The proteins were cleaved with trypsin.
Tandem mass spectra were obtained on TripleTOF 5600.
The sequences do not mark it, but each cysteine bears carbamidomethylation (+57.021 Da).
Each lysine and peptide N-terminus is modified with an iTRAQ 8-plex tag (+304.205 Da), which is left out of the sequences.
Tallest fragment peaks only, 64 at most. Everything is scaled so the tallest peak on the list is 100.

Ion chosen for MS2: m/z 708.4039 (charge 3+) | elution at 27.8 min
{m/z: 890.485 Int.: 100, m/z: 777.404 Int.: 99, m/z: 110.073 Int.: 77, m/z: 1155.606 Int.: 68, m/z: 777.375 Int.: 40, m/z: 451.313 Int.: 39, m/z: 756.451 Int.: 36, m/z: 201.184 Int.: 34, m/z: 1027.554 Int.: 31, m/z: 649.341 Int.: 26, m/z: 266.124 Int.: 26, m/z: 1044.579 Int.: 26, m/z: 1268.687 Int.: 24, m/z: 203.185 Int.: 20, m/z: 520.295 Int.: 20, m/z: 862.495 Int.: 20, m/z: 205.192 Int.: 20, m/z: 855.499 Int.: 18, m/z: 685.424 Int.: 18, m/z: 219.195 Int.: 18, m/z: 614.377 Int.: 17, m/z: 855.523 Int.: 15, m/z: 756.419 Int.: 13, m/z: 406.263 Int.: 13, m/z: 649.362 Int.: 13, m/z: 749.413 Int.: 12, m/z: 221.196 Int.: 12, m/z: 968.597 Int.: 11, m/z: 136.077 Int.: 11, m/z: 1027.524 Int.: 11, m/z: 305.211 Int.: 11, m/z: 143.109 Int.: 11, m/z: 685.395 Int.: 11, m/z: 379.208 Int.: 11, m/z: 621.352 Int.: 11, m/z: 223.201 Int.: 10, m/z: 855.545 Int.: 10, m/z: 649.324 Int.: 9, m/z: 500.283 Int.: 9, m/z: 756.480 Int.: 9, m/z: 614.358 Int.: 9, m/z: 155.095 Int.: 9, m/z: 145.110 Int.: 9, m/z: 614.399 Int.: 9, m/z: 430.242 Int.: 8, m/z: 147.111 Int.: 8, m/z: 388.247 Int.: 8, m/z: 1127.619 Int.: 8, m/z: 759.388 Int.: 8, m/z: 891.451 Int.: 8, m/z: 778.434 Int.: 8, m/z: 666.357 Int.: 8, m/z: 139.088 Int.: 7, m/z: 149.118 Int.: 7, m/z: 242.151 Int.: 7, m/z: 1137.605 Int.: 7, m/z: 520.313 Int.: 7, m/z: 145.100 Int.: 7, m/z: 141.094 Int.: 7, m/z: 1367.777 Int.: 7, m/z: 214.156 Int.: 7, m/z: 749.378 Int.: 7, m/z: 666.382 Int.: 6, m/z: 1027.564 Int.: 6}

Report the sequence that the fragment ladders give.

For the precursor at m/z 708.4039 in charge state 3+, the neutral mass is 2122.190 Da.

From a start of water plus a proton (19.018), the y ions read from the C-terminal end:
y1 451.313: +432.295 = K(+304.21)
y2 614.377: +163.064 = Y
y3 685.424: +71.047 = A
y4 756.451: +71.027 = A
y5 855.523: +99.072 = V
y6 968.597: +113.074 = L/I
MH+ - last y ion: 1154.60 = a gap, left open

Beginning at a proton (1.007), read the b ions from the N-terminus:
b1 406.263: +405.256 = T with the terminal +304.21
b2 520.295: +114.032 = N
b3 649.341: +129.046 = E
b4 777.404: +128.063 = Q
b5 890.485: +113.081 = L/I
b6 1027.554: +137.069 = H
b7 1155.606: +128.052 = Q
b8 1268.687: +113.081 = L/I

Calculated mass 2122.200 Da; matched peptide TNEQIHQLVAAYK. Telling L from I takes more than these masses.

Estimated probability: 0.99
Marked peaks: 451.313 y1; 614.377 y2; 685.424 y3; 756.451 y4; 855.523 y5; 968.597 y6; 406.263 b1; 520.295 b2; 649.341 b3; 777.404 b4; 890.485 b5; 1027.554 b6; 1155.606 b7; 1268.687 b8; 1367.777 b9; 759.388 b4-H2O; 1137.605 b7-H2O; 621.352 a3; 749.413 a4; 862.495 a5; 214.156 QI-CO internal; 242.151 QI internal; 266.124 HQ internal; 379.208 QIH internal; 110.073 Imm-H; 136.077 Imm-Y; 305.211 whole tag